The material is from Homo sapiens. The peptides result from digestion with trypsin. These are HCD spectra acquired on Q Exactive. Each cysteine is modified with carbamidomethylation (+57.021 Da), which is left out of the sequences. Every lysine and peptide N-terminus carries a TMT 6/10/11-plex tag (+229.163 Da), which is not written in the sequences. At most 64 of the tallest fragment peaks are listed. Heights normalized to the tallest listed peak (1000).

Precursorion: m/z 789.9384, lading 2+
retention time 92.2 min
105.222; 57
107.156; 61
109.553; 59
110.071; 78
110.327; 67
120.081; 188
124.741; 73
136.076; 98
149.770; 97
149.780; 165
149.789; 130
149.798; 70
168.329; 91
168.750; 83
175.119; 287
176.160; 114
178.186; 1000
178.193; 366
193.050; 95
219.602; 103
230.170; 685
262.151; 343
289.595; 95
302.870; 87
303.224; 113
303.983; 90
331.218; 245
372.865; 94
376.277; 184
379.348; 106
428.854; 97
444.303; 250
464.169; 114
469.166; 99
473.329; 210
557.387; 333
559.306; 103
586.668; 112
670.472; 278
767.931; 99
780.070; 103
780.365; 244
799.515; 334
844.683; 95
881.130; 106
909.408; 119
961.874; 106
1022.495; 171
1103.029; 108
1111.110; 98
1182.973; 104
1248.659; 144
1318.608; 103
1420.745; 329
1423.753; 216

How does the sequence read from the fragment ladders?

Precursor neutral mass is 1577.862 Da (m/z 789.9384, charge state 2+).

The y-ion series, read from the C-terminus, with a start of 19.018 (water plus a proton):
y1 175.119: +156.101 = R
y2 262.151: +87.032 = S
y 780.365: +518.214 = a gap (residues unknown)
y 909.408: +129.043 = E
y 1022.495: +113.087 = L/I
y 1248.659: +226.164 = tentatively L/I + L/I
What remains between the final y ion and the whole peptide (MH+)? 330.21 = T with the terminal +229.16

In the b series, reading runs from the N-terminus and begins at a proton (1.007):
b1 331.218: +330.211 = T with the terminal +229.16
b2 444.303: +113.085 = L/I
b3 557.387: +113.084 = L/I
b4 670.472: +113.085 = L/I
b5 799.515: +129.043 = E

These steps get as far as TLLLE[518.214 Da]SR, leaving the gaps open. I and L are not distinguished.

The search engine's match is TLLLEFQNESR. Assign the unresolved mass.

FQNE accounts for the 518.214 gap (calc. 518.213).
Total: 1577.862 Da calculated, 1577.862 Da from the precursor.

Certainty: high, 99%
Assigned peaks:
mz,ion
120.081,immonium F
175.119,y1
230.170,intact tag
262.151,y2
303.224,a1
331.218,b1
444.303,b2
557.387,b3
670.472,b4
780.365,y6
799.515,b5
909.408,y7
1022.495,y8
1248.659,y10